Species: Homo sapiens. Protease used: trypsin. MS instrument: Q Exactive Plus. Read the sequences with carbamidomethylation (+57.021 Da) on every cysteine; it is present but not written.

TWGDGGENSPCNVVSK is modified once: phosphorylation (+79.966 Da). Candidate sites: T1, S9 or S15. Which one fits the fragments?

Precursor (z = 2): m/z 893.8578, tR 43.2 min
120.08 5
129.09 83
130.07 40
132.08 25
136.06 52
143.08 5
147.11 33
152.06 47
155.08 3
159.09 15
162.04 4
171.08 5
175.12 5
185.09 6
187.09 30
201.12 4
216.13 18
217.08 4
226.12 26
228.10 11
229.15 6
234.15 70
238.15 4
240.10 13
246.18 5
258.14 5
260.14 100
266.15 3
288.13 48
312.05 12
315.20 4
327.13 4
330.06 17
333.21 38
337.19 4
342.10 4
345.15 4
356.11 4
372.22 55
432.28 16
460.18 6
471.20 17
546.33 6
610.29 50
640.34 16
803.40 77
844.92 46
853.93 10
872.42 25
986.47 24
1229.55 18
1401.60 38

S9 is the modified position, so the peptide reads TWGDGGENS[+79.9663]PCNVVSK. The modification must be on S9, not on S15, to fit y2 at 234.15, y3 at 333.21 and y7 at 803.40. Evidence: b2 at 288.13, b3 at 345.15 and b4 at 460.18. Fits S9. Does not fit T1.

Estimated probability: 0.99
Explained peaks: y1 at 147.11, y2 at 234.15, y3 at 333.21, y4 at 432.28, y5 at 546.33, y7 at 803.40, b2 at 288.13, b3 at 345.15, b4 at 460.18, y2-H2O at 216.13, y3-H2O at 315.20, y8-H3PO4 at 872.42, y9-H3PO4 at 986.47, y12-H3PO4 at 1229.55, y14-H3PO4 at 1401.60, a2 at 260.14, int PCNV at 471.20, immonium W at 159.09